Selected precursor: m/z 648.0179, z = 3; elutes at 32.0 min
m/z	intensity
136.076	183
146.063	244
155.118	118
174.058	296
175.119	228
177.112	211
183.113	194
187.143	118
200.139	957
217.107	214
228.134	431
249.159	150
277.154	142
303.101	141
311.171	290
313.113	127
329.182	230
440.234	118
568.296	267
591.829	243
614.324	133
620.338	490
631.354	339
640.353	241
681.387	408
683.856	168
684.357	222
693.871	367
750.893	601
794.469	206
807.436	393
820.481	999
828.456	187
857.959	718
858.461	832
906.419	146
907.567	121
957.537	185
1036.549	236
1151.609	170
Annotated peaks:
m/z 175.119: y_1 +R
m/z 820.481: y_8
m/z 957.537: y_9 +H
m/z 591.829: y_11(2+) +PQ
m/z 620.338: y_12(2+) +G
m/z 693.871: y_13(2+) +F
m/z 750.893: y_14(2+) +N
m/z 807.436: y_15(2+) +L
m/z 857.959: y_16(2+) +T
m/z 228.134: b_2 +NL
m/z 329.182: b_3 +T
m/z 311.171: b_3-18
m/z 200.139: a_2
m/z 858.461: y_16(2+) iso1
Top hit: NLTLNFGPQHPAAHGVLR
Reliability: 0.99
PTMs: none
Formula: C87H136N28O23
Explained intensity: 58%
Measured neutral mass: 1941.032 Da
Order taken from the database: N1-L2, P8-Q9, P11-L17

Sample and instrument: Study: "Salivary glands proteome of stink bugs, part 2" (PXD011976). The sample material stems from Nezara viridula. Experimental condition: material: salivary glands; sex and stage: mature female; extract: soluble protein extract, trypsin digest. Cleavage enzyme: trypsin. Measured on Q Exactive Plus.